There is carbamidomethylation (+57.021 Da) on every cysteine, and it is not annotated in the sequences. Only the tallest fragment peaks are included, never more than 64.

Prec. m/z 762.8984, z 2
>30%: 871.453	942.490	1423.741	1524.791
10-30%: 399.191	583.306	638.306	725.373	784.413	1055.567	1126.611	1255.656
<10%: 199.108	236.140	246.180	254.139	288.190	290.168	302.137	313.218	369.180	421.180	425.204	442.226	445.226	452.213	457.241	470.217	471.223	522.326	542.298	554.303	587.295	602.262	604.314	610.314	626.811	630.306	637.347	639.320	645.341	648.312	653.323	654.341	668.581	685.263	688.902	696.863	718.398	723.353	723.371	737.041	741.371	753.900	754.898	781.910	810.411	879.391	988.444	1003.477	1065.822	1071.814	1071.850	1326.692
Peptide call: TPAEALASFDYIVK - 99%
Molecular formula: C71H109N15O22 | Mass error: -3.2 ppm | Bonds covered: 11 of 13 | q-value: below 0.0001 | Protein match: Prostaglandin E synthase 2 (PTGES2, Q66LN0) | Neutral mass: 1523.782 Da
Matched peaks: {"b2": 199.108, "y2": 246.180, "b4": 399.191, "a5": 442.226, "b5-H2O": 452.213, "b5": 470.217, "y4": 522.326, "b6": 583.306, "y5": 637.347, "b7": 654.341, "b8-H2O": 723.371, "b8": 741.371, "precursor-H2O^2": 753.900, "y6": 784.413, "y7": 871.453, "y8": 942.490, "b10": 1003.477, "y9": 1055.567, "y10": 1126.611, "y11": 1255.656, "y12": 1326.692, "y13": 1423.741, "precursor": 1524.791}

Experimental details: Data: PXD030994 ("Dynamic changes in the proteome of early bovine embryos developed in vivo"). Sample source (organism): Bos taurus. Embryo pools lysed, reduced, alkylated and Trypsin/LysC digested with PreOmics iST kit; one embryo-equivalent (~300 ng) on Aurora C18 nanoLC column, 120 min gradient, timsTOF Pro DDA-PASEF; spectral counting quantification. Digestion: trypsin. Note that the instrument was timsTOF Pro.